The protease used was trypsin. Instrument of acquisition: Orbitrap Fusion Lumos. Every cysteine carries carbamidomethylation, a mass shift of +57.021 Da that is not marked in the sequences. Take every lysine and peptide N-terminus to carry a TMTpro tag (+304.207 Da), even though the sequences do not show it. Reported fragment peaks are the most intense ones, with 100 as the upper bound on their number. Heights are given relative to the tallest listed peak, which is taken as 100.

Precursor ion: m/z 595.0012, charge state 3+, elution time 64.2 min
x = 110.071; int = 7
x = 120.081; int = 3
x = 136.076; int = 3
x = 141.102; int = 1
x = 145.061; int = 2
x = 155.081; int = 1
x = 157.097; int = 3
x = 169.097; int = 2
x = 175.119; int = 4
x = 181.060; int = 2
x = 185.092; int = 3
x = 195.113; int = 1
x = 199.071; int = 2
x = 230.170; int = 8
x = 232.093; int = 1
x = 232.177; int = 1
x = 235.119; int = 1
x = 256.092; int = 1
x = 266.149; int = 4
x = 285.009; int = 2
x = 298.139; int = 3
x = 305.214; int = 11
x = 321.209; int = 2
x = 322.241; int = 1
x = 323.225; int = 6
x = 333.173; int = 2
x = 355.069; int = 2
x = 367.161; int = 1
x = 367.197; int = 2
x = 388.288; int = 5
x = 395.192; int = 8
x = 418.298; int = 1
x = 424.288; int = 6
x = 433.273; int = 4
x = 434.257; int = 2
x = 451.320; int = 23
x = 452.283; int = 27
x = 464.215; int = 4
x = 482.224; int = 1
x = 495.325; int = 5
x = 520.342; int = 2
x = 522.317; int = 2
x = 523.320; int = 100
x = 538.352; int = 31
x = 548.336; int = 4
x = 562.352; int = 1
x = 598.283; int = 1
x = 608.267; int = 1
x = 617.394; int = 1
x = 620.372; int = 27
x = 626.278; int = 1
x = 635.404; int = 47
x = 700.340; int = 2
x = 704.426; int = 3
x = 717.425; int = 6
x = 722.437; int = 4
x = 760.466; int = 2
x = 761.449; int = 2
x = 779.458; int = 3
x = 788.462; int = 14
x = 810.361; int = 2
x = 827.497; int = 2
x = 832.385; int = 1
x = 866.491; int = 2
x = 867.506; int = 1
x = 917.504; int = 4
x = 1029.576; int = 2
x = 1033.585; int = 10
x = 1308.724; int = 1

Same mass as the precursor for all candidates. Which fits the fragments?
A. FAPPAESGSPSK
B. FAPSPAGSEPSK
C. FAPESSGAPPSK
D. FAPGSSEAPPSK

Candidate A.

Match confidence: 0.99
Marked peaks:
120.081 → imm. F
141.102 → internal AP-CO
145.061 → internal SG
157.097 → internal SP-CO
169.097 → internal AP
185.092 → internal SP
195.113 → internal PP
232.093 → internal SGS
266.149 → internal APP
298.139 → internal PAE
305.214 → intact tag
395.192 → internal PPAE
424.288 → a1
451.320 → y1
452.283 → b1
482.224 → internal PPAES
495.325 → a2
520.342 → y2-H2O
523.320 → b2
538.352 → y2
617.394 → y3-H2O
620.372 → b3
635.404 → y3
704.426 → y4-H2O
717.425 → b4
722.437 → y4
760.466 → a5
761.449 → y5-H2O
779.458 → y5
788.462 → b5
866.491 → y6
917.504 → b6